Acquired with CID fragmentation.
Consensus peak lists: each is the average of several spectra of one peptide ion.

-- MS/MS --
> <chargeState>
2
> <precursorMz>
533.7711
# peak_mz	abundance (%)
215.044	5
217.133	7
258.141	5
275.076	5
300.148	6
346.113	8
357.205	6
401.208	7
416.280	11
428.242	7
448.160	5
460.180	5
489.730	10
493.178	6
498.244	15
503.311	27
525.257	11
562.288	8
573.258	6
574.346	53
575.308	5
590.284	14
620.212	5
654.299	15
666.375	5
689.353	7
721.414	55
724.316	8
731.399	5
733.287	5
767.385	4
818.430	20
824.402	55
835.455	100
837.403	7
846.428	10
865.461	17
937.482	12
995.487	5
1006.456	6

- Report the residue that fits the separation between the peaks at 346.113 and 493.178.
  The peaks are 147.065 apart, matching phenylalanine (F) with residue mass 147.068.

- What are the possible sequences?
  AC[Carbamidomethyl]NFASGLVK [confident, 99%]

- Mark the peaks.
  835.455: y8, 721.414: y7, 574.346: y6, 503.311: y5, 818.430: y8-NH3, 498.244: y9 2+, 416.280: y4, 489.730: y9-NH3 2+, 346.113: b3, 493.178: b4, 357.205: SGLV internal, 258.141: SGL internal, 995.487: y9, 275.076: C[Carbamidomethyl]N internal